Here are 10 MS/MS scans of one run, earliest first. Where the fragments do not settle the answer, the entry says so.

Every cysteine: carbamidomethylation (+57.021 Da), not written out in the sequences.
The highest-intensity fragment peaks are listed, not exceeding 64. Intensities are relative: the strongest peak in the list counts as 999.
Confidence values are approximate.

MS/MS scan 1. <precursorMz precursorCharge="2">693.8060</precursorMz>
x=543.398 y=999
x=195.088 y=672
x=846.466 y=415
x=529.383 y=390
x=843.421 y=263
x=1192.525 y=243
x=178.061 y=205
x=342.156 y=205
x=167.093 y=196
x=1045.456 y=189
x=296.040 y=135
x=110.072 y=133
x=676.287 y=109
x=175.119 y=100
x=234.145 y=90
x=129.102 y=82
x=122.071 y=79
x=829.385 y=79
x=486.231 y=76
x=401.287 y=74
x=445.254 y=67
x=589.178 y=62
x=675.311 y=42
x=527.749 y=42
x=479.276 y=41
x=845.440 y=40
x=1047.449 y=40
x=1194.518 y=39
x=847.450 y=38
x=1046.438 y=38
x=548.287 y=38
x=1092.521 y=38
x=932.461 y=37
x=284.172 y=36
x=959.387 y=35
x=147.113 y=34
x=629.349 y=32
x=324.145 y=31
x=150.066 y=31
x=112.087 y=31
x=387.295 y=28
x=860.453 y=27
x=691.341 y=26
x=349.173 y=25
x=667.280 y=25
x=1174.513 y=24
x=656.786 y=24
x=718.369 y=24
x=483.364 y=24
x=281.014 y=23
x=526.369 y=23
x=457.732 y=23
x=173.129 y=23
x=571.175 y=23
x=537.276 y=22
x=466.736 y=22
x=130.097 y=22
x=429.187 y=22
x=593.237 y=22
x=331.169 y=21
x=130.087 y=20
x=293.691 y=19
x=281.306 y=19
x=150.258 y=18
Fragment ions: {"y1": 147.113, "y2": 234.145, "y3": 349.173, "y4": 486.231, "y7": 829.385, "y9": 1045.456, "y10": 1192.525, "b2": 195.088, "b3": 342.156, "b4": 429.187, "y1-H2O": 129.102, "y1-NH3": 130.087, "y10-H2O": 1174.513, "y11-NH3²⁺": 656.786, "b3-H2O": 324.145, "a2": 167.093, "immonium H": 110.072}
Peptide call: GHFSETNQHDSK (0.99)
Monoisotopic mass: 1385.5960 Da; Share of listed intensity explained: 35%; Cleavages seen: 8 of 11; Protein's organism: Homo sapiens; Order not shown by the fragments: G1-H2, T6-Q8

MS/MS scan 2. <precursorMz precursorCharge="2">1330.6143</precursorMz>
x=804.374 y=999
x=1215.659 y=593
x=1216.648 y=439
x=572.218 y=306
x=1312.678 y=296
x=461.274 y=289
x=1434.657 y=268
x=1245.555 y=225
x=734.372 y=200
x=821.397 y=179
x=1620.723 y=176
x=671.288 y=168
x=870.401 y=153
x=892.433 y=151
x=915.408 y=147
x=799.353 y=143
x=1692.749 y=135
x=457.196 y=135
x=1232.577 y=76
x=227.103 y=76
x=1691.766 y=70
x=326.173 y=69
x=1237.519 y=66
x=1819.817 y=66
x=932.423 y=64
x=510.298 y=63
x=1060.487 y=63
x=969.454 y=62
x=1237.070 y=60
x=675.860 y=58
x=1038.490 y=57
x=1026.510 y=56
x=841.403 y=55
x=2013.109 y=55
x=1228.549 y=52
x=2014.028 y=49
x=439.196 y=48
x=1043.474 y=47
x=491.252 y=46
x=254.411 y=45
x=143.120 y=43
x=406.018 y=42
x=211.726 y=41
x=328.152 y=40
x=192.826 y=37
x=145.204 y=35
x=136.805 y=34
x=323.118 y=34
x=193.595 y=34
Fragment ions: {"y4": 491.252, "y7": 804.374, "y8": 932.423, "y9": 1060.487, "y11": 1232.577, "y13": 1434.657, "y15": 1620.723, "y16": 1691.766, "y17": 1819.817, "y23²⁺": 1245.555, "b8": 841.403, "b9": 969.454, "y8-NH3": 915.408, "y9-NH3": 1043.474, "y23-NH3²⁺": 1237.070, "a2": 143.120, "int(VPE)": 326.173, "int(PET)": 328.152, "int(PETED)": 572.218, "int(PETEDV)": 671.288}
Peptide call: AVPETEDVQASVSDTAQQPSEEQSK (0.90)
Monoisotopic mass: 2659.2097 Da; Share of listed intensity explained: 46%; Cleavages seen: 10 of 24; Protein's organism: Homo sapiens; Order not shown by the fragments: A1-V2, P3-V8, S11-V12, S13-D14, T15-A16, P19-E21, E22-K25

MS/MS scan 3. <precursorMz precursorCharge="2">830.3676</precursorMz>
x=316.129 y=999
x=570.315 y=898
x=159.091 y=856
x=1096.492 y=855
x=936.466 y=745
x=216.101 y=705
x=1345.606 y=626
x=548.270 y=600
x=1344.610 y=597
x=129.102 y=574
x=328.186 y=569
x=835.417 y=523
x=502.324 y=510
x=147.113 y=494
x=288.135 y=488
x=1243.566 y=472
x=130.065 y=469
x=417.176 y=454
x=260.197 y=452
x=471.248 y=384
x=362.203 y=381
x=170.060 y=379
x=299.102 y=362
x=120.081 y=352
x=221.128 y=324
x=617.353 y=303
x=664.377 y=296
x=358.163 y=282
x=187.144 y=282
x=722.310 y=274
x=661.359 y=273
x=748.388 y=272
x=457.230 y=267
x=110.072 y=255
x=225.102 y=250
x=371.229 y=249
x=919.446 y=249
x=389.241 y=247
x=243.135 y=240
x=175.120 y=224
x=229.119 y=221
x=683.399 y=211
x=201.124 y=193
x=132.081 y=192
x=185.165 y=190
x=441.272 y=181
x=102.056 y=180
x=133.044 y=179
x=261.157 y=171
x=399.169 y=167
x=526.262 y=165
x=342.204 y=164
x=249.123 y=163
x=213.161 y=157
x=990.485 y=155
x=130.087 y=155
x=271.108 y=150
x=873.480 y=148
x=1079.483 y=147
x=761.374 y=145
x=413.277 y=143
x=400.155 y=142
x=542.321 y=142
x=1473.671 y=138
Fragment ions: {"y1": 147.113, "y2": 261.157, "y3": 362.203, "y5": 548.270, "y6": 661.359, "y7": 748.388, "y8": 835.417, "y9": 936.466, "y10": 1096.492, "y11": 1243.566, "y12": 1344.610, "y13": 1473.671, "b2": 316.129, "b3": 417.176, "y1-H2O": 129.102, "y1-NH3": 130.087, "y9-NH3": 919.446, "y10-NH3": 1079.483, "b3-H2O": 399.169, "a2": 288.135, "int(SL)": 201.124, "int(TF-CO)": 221.128, "int(TF)": 249.123, "immonium E": 102.056, "immonium F": 120.081, "immonium C(cam)": 133.044, "immonium W": 159.091, "y12 iso1": 1345.606}
Peptide call: WETFCTSSLGETNK (0.90)
Monoisotopic mass: 1658.7246 Da; Share of listed intensity explained: 53%; Cleavages seen: 12 of 13; Protein's organism: Homo sapiens; Order not shown by the fragments: G10-E11

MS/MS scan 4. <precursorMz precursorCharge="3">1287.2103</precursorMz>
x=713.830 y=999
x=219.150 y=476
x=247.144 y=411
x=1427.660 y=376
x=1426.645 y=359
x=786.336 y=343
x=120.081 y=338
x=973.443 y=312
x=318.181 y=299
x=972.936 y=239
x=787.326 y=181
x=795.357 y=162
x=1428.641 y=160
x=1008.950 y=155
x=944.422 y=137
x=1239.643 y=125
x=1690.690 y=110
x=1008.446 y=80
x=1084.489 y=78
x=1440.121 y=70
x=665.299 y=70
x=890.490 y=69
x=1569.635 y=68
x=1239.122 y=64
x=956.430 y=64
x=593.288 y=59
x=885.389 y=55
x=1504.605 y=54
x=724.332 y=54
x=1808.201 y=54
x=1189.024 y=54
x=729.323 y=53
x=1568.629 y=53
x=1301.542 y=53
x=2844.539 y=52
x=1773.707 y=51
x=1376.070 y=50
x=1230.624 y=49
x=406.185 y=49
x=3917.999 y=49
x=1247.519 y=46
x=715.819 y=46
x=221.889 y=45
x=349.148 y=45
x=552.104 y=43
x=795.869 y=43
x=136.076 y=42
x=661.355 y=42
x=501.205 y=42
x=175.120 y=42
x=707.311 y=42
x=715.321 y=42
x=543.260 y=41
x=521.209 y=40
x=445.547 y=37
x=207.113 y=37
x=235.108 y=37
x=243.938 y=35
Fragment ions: {"y1": 175.120, "y3": 406.185, "y4": 521.209, "y6": 729.323, "y7": 786.336, "y8": 885.389, "y9": 956.430, "y11": 1084.489, "y14²⁺": 665.299, "y15": 1426.645, "y15²⁺": 713.830, "y16²⁺": 795.357, "y19²⁺": 944.422, "y20²⁺": 972.936, "y21²⁺": 1008.446, "y30²⁺": 1568.629, "b2": 247.144, "b3": 318.181, "b6": 724.332, "y26-H2O²⁺": 1301.542, "b6-NH3": 707.311, "a2": 219.150, "int(AY-CO)": 207.113, "int(AY)": 235.108, "int(AYN)": 349.148, "immonium F": 120.081, "immonium Y": 136.076, "y20²⁺ iso1": 973.443, "y21²⁺ iso1": 1008.950, "y15 iso1": 1427.660}
Peptide call: FVAYNEEEEEEDCSLAGPNSYPGSTGAAVGAHDACR (0.90)
Monoisotopic mass: 3858.6010 Da; Share of listed intensity explained: 76%; Cleavages seen: 17 of 35; Protein's organism: Homo sapiens; Order not shown by the fragments: F1-V2, Y4-E6, E7-L15, P18-S20, G23-T25, G26-A27, A31-H32, A34-C35

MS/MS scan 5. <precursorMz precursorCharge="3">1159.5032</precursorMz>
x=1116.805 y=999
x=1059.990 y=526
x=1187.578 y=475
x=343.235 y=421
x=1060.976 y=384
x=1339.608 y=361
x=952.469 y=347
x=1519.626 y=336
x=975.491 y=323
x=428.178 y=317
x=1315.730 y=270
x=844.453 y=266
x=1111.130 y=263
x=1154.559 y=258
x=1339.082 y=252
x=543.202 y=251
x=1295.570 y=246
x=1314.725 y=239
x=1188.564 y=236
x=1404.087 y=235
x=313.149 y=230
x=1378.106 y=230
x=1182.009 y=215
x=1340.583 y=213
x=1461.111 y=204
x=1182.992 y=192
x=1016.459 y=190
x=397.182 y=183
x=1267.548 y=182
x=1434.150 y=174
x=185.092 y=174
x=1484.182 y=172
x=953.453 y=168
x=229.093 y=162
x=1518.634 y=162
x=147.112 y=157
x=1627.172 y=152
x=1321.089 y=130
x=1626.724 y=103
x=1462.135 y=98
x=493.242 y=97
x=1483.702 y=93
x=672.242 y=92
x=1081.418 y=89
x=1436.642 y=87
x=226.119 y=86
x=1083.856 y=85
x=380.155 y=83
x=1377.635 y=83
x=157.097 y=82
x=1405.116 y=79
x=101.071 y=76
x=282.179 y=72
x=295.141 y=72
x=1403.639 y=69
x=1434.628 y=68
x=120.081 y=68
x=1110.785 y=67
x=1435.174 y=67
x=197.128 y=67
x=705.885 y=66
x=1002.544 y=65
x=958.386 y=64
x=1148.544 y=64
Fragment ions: {"y1": 147.112, "y3": 343.235, "y7": 844.453, "y8": 975.491, "y10": 1187.578, "y18²⁺": 1016.459, "y19²⁺": 1059.990, "y21²⁺": 1182.009, "y24²⁺": 1295.570, "y25²⁺": 1339.082, "y26²⁺": 1403.639, "y27²⁺": 1461.111, "y28²⁺": 1518.634, "y31³⁺": 1116.805, "b3": 226.119, "b4": 313.149, "b4-H2O": 295.141, "a2": 101.071, "int(PSQD)": 428.178, "int(PSQDD)": 543.202, "int(PSQDDE)": 672.242, "immonium F": 120.081}
Peptide call: GAPSQDDESGGIEDSPDRGACSTPDMPQFEPVK (0.90)
Monoisotopic mass: 3475.4780 Da; Share of listed intensity explained: 46%; Cleavages seen: 16 of 32; Protein's organism: Homo sapiens; Order not shown by the fragments: G1-A2, G10-I12, E13-D14, P16-T23, P24-D25, P27-E30, P31-V32

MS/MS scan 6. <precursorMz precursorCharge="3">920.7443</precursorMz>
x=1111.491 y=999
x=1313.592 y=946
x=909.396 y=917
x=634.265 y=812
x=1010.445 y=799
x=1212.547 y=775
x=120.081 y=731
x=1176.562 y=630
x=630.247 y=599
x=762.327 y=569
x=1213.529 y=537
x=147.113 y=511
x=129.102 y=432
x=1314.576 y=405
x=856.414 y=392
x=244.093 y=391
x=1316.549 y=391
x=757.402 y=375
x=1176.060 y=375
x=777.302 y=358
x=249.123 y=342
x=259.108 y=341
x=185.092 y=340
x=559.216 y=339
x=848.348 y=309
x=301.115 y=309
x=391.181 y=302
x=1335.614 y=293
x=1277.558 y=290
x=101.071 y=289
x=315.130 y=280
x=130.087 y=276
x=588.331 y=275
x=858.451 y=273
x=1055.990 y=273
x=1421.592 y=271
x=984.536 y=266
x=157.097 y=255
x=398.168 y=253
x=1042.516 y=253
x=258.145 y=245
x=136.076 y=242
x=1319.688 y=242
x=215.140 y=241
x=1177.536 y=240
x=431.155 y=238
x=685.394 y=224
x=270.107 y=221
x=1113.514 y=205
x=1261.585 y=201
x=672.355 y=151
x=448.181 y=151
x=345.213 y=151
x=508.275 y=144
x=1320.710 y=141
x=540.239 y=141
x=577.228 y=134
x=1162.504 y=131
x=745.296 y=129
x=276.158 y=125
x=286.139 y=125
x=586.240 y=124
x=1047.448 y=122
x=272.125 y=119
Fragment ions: {"y1": 147.113, "y2": 276.158, "y3": 391.181, "y5": 634.265, "y6": 762.327, "y7": 909.396, "y8": 1010.445, "y9": 1111.491, "y10": 1212.547, "y11": 1313.592, "b5": 577.228, "b7": 777.302, "b8": 848.348, "b10": 1047.448, "y1-H2O": 129.102, "y1-NH3": 130.087, "y2-H2O": 258.145, "y6-NH3": 745.296, "b2-H2O": 259.108, "b4-H2O": 431.155, "b5-H2O": 559.216, "b6-H2O": 630.247, "b13-H2O": 1316.549, "a2": 249.123, "int(TL)": 215.140, "int(DQ)": 244.093, "int(AEA)": 272.125, "int(GDQ)": 301.115, "int(DQA)": 315.130, "int(FGDQ)": 448.181, "immonium Q": 101.071, "immonium F": 120.081}
Peptide call: EFGDQAEAAQDATLTTTTFQNEDEK (0.99)
Monoisotopic mass: 2759.2046 Da; Share of listed intensity explained: 62%; Cleavages seen: 14 of 24; Protein's organism: Homo sapiens; Order not shown by the fragments: E1-Q5, A6-E7, A9-Q10, D11-L14, N21-E22

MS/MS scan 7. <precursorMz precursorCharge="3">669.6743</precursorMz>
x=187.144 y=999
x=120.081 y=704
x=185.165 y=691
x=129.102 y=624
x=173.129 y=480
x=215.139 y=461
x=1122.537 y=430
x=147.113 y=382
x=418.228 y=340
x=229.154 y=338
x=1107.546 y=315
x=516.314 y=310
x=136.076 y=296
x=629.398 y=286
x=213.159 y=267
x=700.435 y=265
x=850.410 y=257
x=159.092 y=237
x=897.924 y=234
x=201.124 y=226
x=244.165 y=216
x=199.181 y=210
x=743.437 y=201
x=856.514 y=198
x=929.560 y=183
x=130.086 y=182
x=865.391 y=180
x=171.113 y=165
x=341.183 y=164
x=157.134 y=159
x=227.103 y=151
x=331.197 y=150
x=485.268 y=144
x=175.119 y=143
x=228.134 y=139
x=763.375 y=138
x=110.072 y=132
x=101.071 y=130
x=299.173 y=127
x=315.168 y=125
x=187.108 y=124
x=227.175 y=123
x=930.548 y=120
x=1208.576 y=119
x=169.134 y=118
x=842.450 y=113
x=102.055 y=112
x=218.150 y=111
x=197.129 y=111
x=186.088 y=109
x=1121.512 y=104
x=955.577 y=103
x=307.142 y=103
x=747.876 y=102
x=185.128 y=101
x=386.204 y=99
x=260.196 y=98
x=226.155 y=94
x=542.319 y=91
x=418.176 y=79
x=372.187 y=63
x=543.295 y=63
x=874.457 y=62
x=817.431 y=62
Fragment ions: {"y1": 147.113, "y2": 218.150, "y5": 516.314, "y6": 629.398, "y7": 700.435, "y15²⁺": 897.924, "b2": 213.159, "b6²⁺": 386.204, "y1-H2O": 129.102, "y1-NH3": 130.086, "y2-NH3": 201.124, "a2": 185.165, "int(LGQ)": 299.173, "immonium Q": 101.071, "immonium E": 102.055, "immonium F": 120.081, "immonium W": 159.092}
Peptide call: IVDWKEDCNFALGQLAK (0.90)
Monoisotopic mass: 2005.9931 Da; Share of listed intensity explained: 36%; Cleavages seen: 7 of 16; Protein's organism: Homo sapiens; Order not shown by the fragments: I1-V2, D3-E6, D7-F10, G13-L15

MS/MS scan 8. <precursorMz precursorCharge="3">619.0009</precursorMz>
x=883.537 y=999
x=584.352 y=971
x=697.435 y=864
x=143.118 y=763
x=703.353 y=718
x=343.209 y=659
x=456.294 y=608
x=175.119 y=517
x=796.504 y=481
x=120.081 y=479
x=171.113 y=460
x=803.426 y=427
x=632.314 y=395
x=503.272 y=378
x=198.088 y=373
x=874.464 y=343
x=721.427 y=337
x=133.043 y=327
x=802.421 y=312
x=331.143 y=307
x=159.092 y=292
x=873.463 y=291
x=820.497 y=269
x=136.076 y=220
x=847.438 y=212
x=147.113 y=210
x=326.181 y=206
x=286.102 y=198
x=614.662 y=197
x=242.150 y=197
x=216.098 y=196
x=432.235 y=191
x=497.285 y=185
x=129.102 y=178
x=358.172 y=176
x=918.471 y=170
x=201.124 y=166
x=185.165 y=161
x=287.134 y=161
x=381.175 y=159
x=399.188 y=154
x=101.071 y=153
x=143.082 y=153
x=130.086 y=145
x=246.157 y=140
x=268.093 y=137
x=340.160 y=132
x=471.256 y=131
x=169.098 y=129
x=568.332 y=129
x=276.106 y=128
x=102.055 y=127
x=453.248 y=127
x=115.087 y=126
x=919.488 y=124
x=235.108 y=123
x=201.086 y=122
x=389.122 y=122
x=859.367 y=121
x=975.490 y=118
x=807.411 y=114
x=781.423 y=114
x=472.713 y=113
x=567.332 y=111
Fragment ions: {"y1": 175.119, "y2": 246.157, "y3": 343.209, "y4": 456.294, "y5": 584.352, "y6": 697.435, "y7": 796.504, "y8": 883.537, "b3": 216.098, "b4": 287.134, "b5": 358.172, "b6": 471.256, "b9": 859.367, "y3-NH3": 326.181, "b3-H2O": 198.088, "b5-H2O": 340.160, "b6-H2O": 453.248, "int(CNN)": 389.122, "immonium Q": 101.071, "immonium C(cam)": 133.043}
Peptide call: GSAAALCNNLSVLQLPAR (0.99)
Monoisotopic mass: 1853.9782 Da; Share of listed intensity explained: 42%; Cleavages seen: 13 of 17; Protein's organism: Homo sapiens; Order not shown by the fragments: G1-A3, C7-N9
Likely co-fragmented peptide: AVCMLSNTTAVAEAWAR, charge 3, m/z 617.64; its peaks: b2 171.113, b3 331.143, y3 432.235, y4 503.272, y5 632.314, y6 703.353, y7 802.421, y8 873.463

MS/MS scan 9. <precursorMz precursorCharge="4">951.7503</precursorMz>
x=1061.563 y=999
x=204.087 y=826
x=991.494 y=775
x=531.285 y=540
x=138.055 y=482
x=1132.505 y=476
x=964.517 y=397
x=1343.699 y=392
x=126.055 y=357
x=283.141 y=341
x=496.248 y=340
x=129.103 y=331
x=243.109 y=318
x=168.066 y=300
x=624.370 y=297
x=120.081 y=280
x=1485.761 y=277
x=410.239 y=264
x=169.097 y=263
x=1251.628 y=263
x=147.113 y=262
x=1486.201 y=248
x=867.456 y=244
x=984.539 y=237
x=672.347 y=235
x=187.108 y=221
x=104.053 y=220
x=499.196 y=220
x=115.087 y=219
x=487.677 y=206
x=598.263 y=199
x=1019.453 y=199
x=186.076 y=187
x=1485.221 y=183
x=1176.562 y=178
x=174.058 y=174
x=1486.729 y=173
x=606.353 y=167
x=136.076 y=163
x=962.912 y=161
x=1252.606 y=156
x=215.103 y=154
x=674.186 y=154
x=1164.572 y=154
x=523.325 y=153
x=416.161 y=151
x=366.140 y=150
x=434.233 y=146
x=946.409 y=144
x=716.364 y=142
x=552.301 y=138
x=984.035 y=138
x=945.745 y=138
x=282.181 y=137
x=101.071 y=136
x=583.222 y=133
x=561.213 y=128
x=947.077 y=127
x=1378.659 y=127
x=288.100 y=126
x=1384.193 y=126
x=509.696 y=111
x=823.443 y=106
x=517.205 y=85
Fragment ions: {"y1": 147.113, "y8": 867.456, "y8²⁺": 434.233, "y9": 964.517, "y10": 1061.563, "y10²⁺": 531.285, "y13": 1343.699, "y13²⁺": 672.347, "y19²⁺": 984.035, "b11": 1251.628, "y1-H2O": 129.103, "b13-H2O²⁺": 716.364, "int(PAL)": 282.181, "int(PAN)": 283.141, "int(PALQ)": 410.239, "int(PALQL)": 523.325, "int(PALQLT)": 624.370, "immonium Q": 101.071, "immonium M": 104.053, "immonium F": 120.081, "immonium Y": 136.076, "y19²⁺ iso1": 984.539}
Peptide call: KPSLLYEGFESPTMASVPALQLTPANPPPPEVSNPK (0.60)

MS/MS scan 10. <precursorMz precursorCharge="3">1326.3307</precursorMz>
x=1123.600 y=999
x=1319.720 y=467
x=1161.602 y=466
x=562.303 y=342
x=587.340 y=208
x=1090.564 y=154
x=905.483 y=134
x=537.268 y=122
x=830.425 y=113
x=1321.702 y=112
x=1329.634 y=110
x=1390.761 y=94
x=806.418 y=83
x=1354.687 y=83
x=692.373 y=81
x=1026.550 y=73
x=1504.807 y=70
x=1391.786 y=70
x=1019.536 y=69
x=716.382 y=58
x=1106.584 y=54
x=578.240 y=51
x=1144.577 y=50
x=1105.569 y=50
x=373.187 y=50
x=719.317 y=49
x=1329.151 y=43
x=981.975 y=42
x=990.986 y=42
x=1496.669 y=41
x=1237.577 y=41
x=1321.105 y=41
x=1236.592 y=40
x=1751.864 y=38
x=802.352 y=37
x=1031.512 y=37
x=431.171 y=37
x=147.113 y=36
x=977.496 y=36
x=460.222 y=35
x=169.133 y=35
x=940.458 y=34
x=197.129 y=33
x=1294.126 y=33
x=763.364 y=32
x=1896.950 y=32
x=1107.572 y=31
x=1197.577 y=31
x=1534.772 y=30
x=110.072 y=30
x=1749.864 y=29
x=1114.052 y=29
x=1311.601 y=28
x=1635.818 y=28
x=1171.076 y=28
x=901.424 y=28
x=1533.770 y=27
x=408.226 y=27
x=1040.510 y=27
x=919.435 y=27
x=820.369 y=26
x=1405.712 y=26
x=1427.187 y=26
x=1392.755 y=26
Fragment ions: {"y1": 147.113, "y5": 587.340, "y6": 716.382, "y7": 830.425, "y9": 1026.550, "y10": 1123.600, "y10²⁺": 562.303, "y12": 1319.720, "y13": 1390.761, "y14": 1504.807, "y16": 1749.864, "y17": 1896.950, "b7": 692.373, "b8": 806.418, "b9": 905.483, "b10": 1019.536, "b11": 1090.564, "b12": 1161.602, "b14": 1405.712, "b15": 1533.770, "b17": 1751.864, "b18²⁺": 940.458, "b19²⁺": 990.986, "b20²⁺": 1040.510, "b21²⁺": 1114.052, "b22²⁺": 1171.076, "b23²⁺": 1236.592, "b25²⁺": 1329.151, "b27²⁺": 1427.187, "y10-NH3": 1106.584, "b11-NH3²⁺": 537.268, "b12-NH3": 1144.577, "b19-H2O²⁺": 981.975, "b20-H2O²⁺": 1031.512, "int(PV-CO)": 169.133, "int(PV)": 197.129, "int(PFQ)": 373.187, "int(PPVN)": 408.226, "int(NMNA)": 431.171, "int(PFQS)": 460.222, "int(PFQSMQ)": 719.317, "immonium H": 110.072, "b15 iso1": 1534.772}
Peptide call: PLHSSGINVNAAPFQSMQTVFNMNAPVPPVNEPETLK isolated at M+1 (0.90)
Monoisotopic mass: 3974.9659 Da; Share of listed intensity explained: 82%; Cleavages seen: 23 of 36; Protein's organism: Homo sapiens; Order not shown by the fragments: P1-I7, P13-F14, S16-M17, P26-V27, P29-V30, P33-L36

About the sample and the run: The sample was sourced from Homo sapiens. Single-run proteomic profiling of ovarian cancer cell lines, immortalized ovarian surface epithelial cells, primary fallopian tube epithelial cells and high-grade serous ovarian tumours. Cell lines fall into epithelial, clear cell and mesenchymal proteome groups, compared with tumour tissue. Recorded for this sample: material: cell line; strain: SKOV3IP1. enzyme=trypsin. Which fragmentation method? HCD.